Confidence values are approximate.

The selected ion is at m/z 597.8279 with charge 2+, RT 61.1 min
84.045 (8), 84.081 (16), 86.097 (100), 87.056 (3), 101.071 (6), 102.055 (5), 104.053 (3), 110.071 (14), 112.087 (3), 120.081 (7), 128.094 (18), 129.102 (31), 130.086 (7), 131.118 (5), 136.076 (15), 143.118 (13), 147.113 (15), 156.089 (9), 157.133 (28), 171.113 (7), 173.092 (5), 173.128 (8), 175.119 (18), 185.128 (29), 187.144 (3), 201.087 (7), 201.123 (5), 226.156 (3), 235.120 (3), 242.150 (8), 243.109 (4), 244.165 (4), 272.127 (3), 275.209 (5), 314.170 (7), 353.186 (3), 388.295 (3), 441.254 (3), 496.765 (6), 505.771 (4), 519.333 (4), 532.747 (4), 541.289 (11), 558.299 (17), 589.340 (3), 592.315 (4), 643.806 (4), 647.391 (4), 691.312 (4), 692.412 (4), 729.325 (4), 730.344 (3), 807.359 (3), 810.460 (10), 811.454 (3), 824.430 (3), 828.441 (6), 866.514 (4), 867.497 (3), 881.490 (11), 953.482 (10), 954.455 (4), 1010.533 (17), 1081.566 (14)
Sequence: IAEAYQMLKK
How sure: probable, 90%
Mods: none
Formula: C54H91N13O15S
Calculated monoisotopic mass: 1193.6478 Da
Precursor mass error: -5.5 ppm
Matched intensity: 62%
Backbone bonds with an ion: 9 of 9
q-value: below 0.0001
Precursor neutral mass: 1193.641 Da
Order not fixed by the main ion series: none
Peak labels:
84.045 8 imm E-18
84.081 16 imm K-17
86.097 100 imm L/I
87.056 3 ?
101.071 6 imm Q
102.055 5 imm E
104.053 3 imm M
110.071 14 ?
112.087 3 ?
120.081 7 ?
128.094 18 ?
129.102 31 y1-18
130.086 7 y1-17
131.118 5 ?
136.076 15 imm Y
143.118 13 ?
147.113 15 y1
156.089 9 ?
157.133 28 a2
171.113 7 ?
173.092 5 internal AE-28
173.128 8 ?
175.119 18 ?
185.128 29 b2
187.144 3 ?
201.087 7 internal AE
201.123 5 ?
226.156 3 ?
235.120 3 ?
242.150 8 ?
243.109 4 ?
244.165 4 ?
272.127 3 ?
275.209 5 y2
314.170 7 b3
353.186 3 ?
388.295 3 y3
441.254 3 ?
496.765 6 y8-18^2
505.771 4 y8^2
519.333 4 y4
532.747 4 ?
541.289 11 y9^2
558.299 17 ?
589.340 3 ?
592.315 4 ?
643.806 4 ?
647.391 4 y5
691.312 4 ?
692.412 4 ?
729.325 4 ?
730.344 3 ?
807.359 3 ?
810.460 10 y6
811.454 3 ?
824.430 3 ?
828.441 6 ?
866.514 4 ?
867.497 3 ?
881.490 11 y7
953.482 10 ?
954.455 4 ?
1010.533 17 y8
1081.566 14 y9

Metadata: Species listed for the study: Homo sapiens and Mus musculus. Proteins were proteolysed with trypsin. These spectra were measured on Q Exactive.